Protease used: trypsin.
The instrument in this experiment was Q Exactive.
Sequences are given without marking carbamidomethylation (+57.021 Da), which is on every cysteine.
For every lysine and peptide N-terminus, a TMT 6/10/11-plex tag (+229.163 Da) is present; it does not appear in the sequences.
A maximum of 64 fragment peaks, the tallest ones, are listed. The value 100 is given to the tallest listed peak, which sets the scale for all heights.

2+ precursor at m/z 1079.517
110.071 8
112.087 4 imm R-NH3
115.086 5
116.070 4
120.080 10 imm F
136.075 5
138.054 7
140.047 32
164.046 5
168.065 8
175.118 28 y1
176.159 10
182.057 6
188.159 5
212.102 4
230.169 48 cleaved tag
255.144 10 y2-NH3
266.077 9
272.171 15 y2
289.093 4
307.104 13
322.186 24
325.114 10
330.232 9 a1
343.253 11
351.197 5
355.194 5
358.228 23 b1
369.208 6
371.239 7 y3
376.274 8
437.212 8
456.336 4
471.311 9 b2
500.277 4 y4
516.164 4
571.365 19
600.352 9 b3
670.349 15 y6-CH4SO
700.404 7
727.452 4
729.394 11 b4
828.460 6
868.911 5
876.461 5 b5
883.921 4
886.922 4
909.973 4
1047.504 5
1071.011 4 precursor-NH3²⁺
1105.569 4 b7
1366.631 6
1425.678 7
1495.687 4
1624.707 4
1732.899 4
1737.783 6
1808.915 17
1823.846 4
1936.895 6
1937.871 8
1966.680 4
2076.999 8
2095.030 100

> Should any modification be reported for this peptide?
Reportable modification: yes; oxidation on M11.

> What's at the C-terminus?
R, that is, arginine.

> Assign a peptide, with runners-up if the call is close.
QLEEFQTFGDM(+15.99)SEVPR
Confidence in the match: 99%
Other candidates: none in contention

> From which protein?
Dynein axonemal heavy chain 7 (NEMVEDRAFT_v1g161999, A7RRR2), residues 621 to 636.

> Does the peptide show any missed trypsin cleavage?
None were missed.

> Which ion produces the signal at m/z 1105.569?
m/z 1105.569 is assigned as b7, that is, the first 7 residues (QLEEFQT), charge 1+.

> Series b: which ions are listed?
b1, b2, b3, b4, b5 and b7.